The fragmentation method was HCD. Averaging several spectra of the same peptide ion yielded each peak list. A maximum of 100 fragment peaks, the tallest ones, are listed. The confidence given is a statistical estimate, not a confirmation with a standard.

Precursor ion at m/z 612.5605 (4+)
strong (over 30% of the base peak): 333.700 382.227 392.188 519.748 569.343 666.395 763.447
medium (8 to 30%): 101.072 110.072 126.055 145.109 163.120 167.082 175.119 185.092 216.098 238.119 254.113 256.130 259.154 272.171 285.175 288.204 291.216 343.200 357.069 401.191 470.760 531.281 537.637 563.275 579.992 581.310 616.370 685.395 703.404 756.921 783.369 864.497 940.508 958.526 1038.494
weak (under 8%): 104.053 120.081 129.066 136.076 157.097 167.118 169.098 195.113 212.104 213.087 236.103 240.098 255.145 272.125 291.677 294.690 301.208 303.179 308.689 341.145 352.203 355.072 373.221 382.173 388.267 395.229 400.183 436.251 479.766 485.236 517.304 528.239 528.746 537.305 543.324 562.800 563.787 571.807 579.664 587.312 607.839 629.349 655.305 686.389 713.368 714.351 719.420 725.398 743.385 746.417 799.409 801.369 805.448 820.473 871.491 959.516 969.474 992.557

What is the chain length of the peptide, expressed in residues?
Peptide length = 21 residues.

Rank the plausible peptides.
[+144.1021]-RFS[+79.9663]VSPASPSSQQTPPPVTPR, near certain, 98%

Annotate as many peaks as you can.
m/z 101.072: immonium Q
m/z 120.081: immonium F
m/z 145.109: tag ion
m/z 157.097: int. SP-CO
m/z 167.082: int. SP-H2O
m/z 167.118: int. PP-CO
m/z 169.098: int. PA
m/z 175.119: y(1)
m/z 185.092: int. SP
m/z 195.113: int. PP
m/z 216.098: int. SQ
m/z 238.119: int. SPA-H2O
m/z 254.113: int. SPS-H2O
m/z 255.145: y(2)-NH3
m/z 256.130: int. SPA
m/z 259.154: b(3)-H3PO4²⁺
m/z 272.125: int. SPS
m/z 272.171: y(2)
m/z 285.175: y(5)²⁺
m/z 301.208: b(1)
m/z 308.689: b(4)-H3PO4²⁺
m/z 333.700: y(6)²⁺
m/z 352.203: b(5)-H3PO4²⁺
m/z 373.221: y(3)
m/z 382.227: y(7)²⁺
m/z 392.188: b(5)-H2O²⁺
m/z 395.229: int. PPVT
m/z 400.183: int. PSSQ
m/z 401.191: b(5)²⁺
m/z 436.251: b(7)-H3PO4²⁺
m/z 479.766: b(8)-H3PO4²⁺
m/z 485.236: b(7)²⁺
m/z 517.304: b(3)-H3PO4
m/z 519.748: b(8)-H2O²⁺
m/z 528.239: int. PSSQQ
m/z 528.746: b(8)²⁺
m/z 569.343: y(5)
m/z 571.807: b(10)-H3PO4²⁺
m/z 616.370: b(4)-H3PO4
m/z 655.305: b(11)-H2O²⁺
m/z 666.395: y(6)
m/z 703.404: b(5)-H3PO4
m/z 714.351: b(4)
m/z 743.385: b(13)-H3PO4²⁺
m/z 746.417: y(7)-NH3
m/z 763.447: y(7)
m/z 783.369: b(5)-H2O
m/z 801.369: b(5)
m/z 864.497: y(8)
m/z 871.491: b(7)-H3PO4
m/z 958.526: b(8)-H3PO4
m/z 959.516: b(8)-H3PO4 13C
m/z 969.474: b(7)
m/z 992.557: y(9)
m/z 1038.494: b(8)-H2O

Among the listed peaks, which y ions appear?
y1, y2, y3, y5, y6, y7, y8 and y9.